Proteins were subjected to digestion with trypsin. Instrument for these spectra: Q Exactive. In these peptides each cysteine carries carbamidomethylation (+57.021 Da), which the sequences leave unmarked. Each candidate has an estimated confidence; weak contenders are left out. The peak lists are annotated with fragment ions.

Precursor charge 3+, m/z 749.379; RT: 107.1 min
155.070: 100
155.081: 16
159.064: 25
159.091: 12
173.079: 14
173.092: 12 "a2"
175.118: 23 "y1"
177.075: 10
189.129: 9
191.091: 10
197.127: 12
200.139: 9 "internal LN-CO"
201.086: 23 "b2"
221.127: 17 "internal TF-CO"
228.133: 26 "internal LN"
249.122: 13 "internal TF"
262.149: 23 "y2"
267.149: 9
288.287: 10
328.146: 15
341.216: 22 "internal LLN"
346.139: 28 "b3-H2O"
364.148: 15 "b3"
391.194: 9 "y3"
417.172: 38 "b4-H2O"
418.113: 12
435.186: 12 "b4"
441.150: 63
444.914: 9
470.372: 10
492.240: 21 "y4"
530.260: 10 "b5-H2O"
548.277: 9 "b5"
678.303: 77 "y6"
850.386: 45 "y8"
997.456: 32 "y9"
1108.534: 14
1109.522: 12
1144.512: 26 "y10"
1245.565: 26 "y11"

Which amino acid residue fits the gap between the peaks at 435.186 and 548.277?
The spacing of 113.091 matches leucine or isoleucine (L/I), whose residue mass is 113.084.

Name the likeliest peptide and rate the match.
- EAYALLNLITFFTAGETESR | 99%